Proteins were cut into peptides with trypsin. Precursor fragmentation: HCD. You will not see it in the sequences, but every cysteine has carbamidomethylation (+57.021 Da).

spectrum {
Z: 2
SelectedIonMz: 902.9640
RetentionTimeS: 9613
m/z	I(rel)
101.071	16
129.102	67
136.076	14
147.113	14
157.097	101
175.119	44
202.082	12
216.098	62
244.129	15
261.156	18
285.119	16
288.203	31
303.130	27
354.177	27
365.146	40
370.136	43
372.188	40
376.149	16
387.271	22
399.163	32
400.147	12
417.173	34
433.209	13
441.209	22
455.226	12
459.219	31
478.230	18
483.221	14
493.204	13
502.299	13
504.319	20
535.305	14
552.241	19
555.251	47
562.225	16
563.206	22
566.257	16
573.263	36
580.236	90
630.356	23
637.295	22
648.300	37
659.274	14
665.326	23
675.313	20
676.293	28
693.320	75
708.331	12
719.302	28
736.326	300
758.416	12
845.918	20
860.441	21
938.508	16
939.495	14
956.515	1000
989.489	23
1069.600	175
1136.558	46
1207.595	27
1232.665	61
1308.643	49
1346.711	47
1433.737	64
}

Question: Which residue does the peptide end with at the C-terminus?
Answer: Residue: arginine (R).

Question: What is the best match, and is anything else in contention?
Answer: (+43.01)-ISQSNYIPTQQDVLR
Conf.: very strong

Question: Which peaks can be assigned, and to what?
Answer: 175.119 -> y1 | 288.203 -> y2 | 387.271 -> y3 | 502.299 -> y4 | 630.356 -> y5 | 758.416 -> y6 | 956.515 -> y8 | 1069.600 -> y9 | 535.305 -> y9 2+ | 1232.665 -> y10 | 1346.711 -> y11 | 1433.737 -> y12 | 157.097 -> b1 | 244.129 -> b2 | 372.188 -> b3 | 459.219 -> b4 | 573.263 -> b5 | 736.326 -> b6 | 938.508 -> y8-H2O | 939.495 -> y8-NH3 | 354.177 -> b3-H2O | 441.209 -> b4-H2O | 555.251 -> b5-H2O | 719.302 -> b6-NH3 | 129.102 -> a1 | 708.331 -> a6 | 202.082 -> internal SN | 216.098 -> internal SQ | 285.119 -> internal SQS-H2O | 303.130 -> internal SQS | 365.146 -> internal SNY | 417.173 -> internal SQSN | 455.226 -> internal PTQQ | 478.230 -> internal SNYI | 493.204 -> internal QSNY | 101.071 -> Q immonium | 136.076 -> Y immonium

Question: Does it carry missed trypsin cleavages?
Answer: Missed sites: 0.

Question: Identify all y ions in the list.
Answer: y1, y2, y3, y4, y5, y6, y8, y9, y10, y11 and y12.

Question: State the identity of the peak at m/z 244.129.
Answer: Ion: b2. m/z: 244.129. Corresponds to the first 2 residues (IS), charge 1+.